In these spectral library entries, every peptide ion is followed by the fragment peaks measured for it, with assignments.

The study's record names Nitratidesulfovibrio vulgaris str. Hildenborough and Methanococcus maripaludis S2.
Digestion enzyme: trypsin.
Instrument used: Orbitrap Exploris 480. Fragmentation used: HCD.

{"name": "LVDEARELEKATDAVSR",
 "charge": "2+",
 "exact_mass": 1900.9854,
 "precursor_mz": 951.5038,
 "peaks": [[104.780,0.04],[105.716,0.20],[105.726,0.71],[105.771,0.28],[105.781,0.86],[105.827,0.09],[105.837,0.32],[175.119,0.15,"y1"],[185.166,0.03,"a2"],[238.014,0.04],[262.151,0.04,"y2"],[432.257,0.99,"y4"],[648.333,0.03,"y6"],[684.369,0.07,"b6"],[714.876,0.03,"y13-NH3(2+)"],[719.381,0.08],[723.390,0.40,"y13(2+)"],[779.399,0.07,"y14-NH3(2+)"],[787.912,0.80,"y14(2+)"],[813.408,0.03,"b7"],[837.417,0.04],[845.422,0.05,"y15(2+)"],[847.463,0.21,"y8"],[921.482,0.09],[921.988,0.13],[926.498,0.03,"b8"],[929.009,0.03],[929.487,0.07],[929.989,0.11],[933.987,0.10],[934.475,0.11],[942.497,0.39,"p-H2O(2+)"],[942.994,1.00,"p-NH3(2+)"],[1055.540,0.17,"b9"],[1089.592,0.07,"y10"],[1183.635,0.05,"b10"],[1218.623,0.07],[1470.747,0.41,"b13"],[1471.749,0.43,"b13 M+1"],[1727.894,0.03,"b16"]]}
How sure: 99%

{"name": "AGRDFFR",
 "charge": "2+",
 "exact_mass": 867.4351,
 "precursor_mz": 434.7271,
 "peaks": [[110.072,0.42],[112.087,0.20,"imm R-NH3"],[115.087,0.18],[116.071,0.21],[120.081,0.34,"imm F"],[129.066,0.25,"b2"],[129.102,0.54],[136.076,0.18],[143.118,0.46],[147.077,0.18],[155.081,0.22],[158.093,0.38,"y1-NH3"],[174.056,0.15],[175.119,1.00,"y1"],[185.129,0.17],[195.088,0.17],[308.172,0.34],[333.671,0.26],[359.238,0.23],[362.185,0.18,"y5-NH3(2+)"],[400.195,0.43,"b4"],[417.203,0.21],[426.214,0.44,"p-NH3(2+)"],[446.273,0.23],[447.276,0.25],[469.257,0.65,"y3"],[474.267,0.22],[478.762,0.15],[519.276,0.16],[547.264,0.32,"b5"],[566.265,0.25],[573.337,0.26],[584.282,0.47,"y4"],[666.337,0.38,"a6"],[679.351,0.22],[694.331,0.44,"b6"],[712.342,0.26],[723.356,0.21,"y5-NH3"],[780.380,0.68,"y6-NH3"],[819.457,0.18]]}
How sure: 99%

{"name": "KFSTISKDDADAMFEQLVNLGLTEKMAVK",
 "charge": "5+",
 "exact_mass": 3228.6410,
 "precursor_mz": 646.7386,
 "peaks": [[101.071,0.18,"imm Q"],[102.055,0.29,"imm E"],[104.053,0.34,"imm M"],[120.081,1.00,"imm F"],[129.102,0.32,"y1-H2O"],[147.113,0.17,"y1"],[185.166,0.11],[214.119,0.11,"int. VN"],[277.119,0.17,"int. FE"],[488.778,0.17,"y9(2+)"],[509.299,0.11],[545.318,0.15,"y10(2+)"],[547.281,0.12,"b10(2+)"],[577.339,0.23,"b5"],[593.307,0.67],[602.343,0.56,"y11(2+)"],[604.794,0.23,"b11(2+)"],[640.314,0.65,"b12(2+)"],[651.877,0.81,"y12(2+)"],[667.835,0.30],[705.833,0.70,"b13(2+)"],[708.421,0.47,"y13(2+)"],[763.448,0.14,"y14-H2O(2+)"],[763.938,0.29,"y14-NH3(2+)"],[772.452,0.34,"y14(2+)"],[779.368,0.27,"b14(2+)"],[806.445,0.24,"y7"],[827.972,0.11,"y15-H2O(2+)"],[834.343,0.10],[836.971,0.23,"y15(2+)"],[843.894,0.15,"b15(2+)"],[855.948,0.19],[856.447,0.35],[907.924,0.16,"b16(2+)"],[910.504,0.13,"y16(2+)"],[976.550,0.34,"y9"],[1065.516,0.13],[1089.635,0.13,"y10"],[1178.596,0.12],[1203.675,0.18,"y11"]]}
How sure: 99%

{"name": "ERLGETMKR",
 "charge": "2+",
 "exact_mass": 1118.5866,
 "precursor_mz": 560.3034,
 "peaks": [[112.088,0.03,"imm R-NH3"],[129.103,0.14],[158.093,0.04,"y1-NH3"],[175.120,0.60,"y1"],[232.142,0.24],[244.166,0.03],[251.114,0.06],[269.125,0.15,"b2-NH3"],[286.152,0.10,"b2"],[286.189,0.02,"y2-NH3"],[303.215,0.02,"y2"],[331.145,0.03],[417.730,0.05,"y7(2+)"],[487.267,0.12,"y8-NH3(2+)"],[495.781,0.73,"y8(2+)"],[525.278,0.02],[530.287,0.11],[534.273,0.03],[535.304,0.16,"y4"],[538.290,0.11],[542.296,0.08],[542.784,0.25],[543.776,0.03],[551.298,0.84,"p-H2O(2+)"],[551.408,0.03],[551.792,1.00,"p-NH3(2+)"],[557.312,0.03],[585.303,0.11,"b5"],[686.349,0.03,"b6"],[703.366,0.04],[704.348,0.03,"y6-NH3"],[721.368,0.18,"y6"],[789.394,0.07,"a7"],[816.446,0.04,"y7-H2O"],[817.397,0.10,"b7"],[834.448,0.36,"y7"],[927.471,0.03,"b8-H2O"],[945.486,0.60,"b8"],[945.730,0.03],[963.506,0.05]]}
How sure: 99%